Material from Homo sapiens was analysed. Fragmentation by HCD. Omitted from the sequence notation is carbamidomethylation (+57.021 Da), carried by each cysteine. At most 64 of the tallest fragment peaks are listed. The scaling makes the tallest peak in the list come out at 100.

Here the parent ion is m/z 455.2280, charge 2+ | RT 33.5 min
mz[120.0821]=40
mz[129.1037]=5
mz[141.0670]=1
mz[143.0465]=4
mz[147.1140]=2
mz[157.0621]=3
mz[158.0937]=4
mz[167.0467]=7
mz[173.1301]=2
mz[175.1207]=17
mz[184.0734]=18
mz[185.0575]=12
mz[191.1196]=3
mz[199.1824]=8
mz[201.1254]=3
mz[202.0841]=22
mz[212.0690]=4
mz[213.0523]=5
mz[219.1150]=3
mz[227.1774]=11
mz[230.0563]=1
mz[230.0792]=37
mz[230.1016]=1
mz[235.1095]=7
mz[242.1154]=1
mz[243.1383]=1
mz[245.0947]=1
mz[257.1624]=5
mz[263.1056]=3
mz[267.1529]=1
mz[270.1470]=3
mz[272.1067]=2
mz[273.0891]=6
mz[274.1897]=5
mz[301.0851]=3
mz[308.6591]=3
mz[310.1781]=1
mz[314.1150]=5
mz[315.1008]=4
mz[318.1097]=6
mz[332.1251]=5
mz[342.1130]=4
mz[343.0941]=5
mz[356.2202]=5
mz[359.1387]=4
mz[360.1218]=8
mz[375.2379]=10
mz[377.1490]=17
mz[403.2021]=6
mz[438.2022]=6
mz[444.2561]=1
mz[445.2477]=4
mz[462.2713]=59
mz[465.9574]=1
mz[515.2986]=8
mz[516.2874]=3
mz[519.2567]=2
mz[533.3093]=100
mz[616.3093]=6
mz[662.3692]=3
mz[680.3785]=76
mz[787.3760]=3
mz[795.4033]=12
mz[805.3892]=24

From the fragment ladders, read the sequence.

With a charge of 2+, the precursor at m/z 455.2280 amounts to 908.441 Da as a neutral molecule.

y ions: C-terminus first, starting mass water plus a proton (19.018):
y1 175.1207: +156.1029 = R
y2 274.1897: +99.0690 = V
y3 375.2379: +101.0482 = T
y4 462.2713: +87.0334 = S
y5 533.3093: +71.0380 = A
y6 680.3785: +147.0692 = F
y7 795.4033: +115.0248 = D
Gap from the last y ion to MH+: 114.05 = N

Starting from a proton (1.007), the b series reads from the N-terminus:
b2 230.0792: +229.0719 = a gap, perhaps D + N
b3 377.1490: +147.0698 = F

The spectrum matches NDFASTVR, whose calculated mass is 908.435 Da.

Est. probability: 99%
Peak identities: {"120.0821": "F immonium", "158.0937": "y1-NH3", "173.1301": "internal-TV-CO", "175.1207": "y1", "191.1196": "internal-FA-CO", "201.1254": "internal-TV", "202.0841": "a2", "212.0690": "b2-H2O", "213.0523": "b2-NH3", "219.1150": "internal-FA", "230.0792": "b2", "235.1095": "internal-DF-CO", "257.1624": "y2-NH3", "263.1056": "internal-DF", "274.1897": "y2", "359.1387": "b3-H2O", "360.1218": "b3-NH3", "375.2379": "y3", "377.1490": "b3", "444.2561": "y4-H2O", "445.2477": "y4-NH3", "462.2713": "y4", "515.2986": "y5-H2O", "516.2874": "y5-NH3", "533.3093": "y5", "662.3692": "y6-H2O", "680.3785": "y6", "795.4033": "y7"}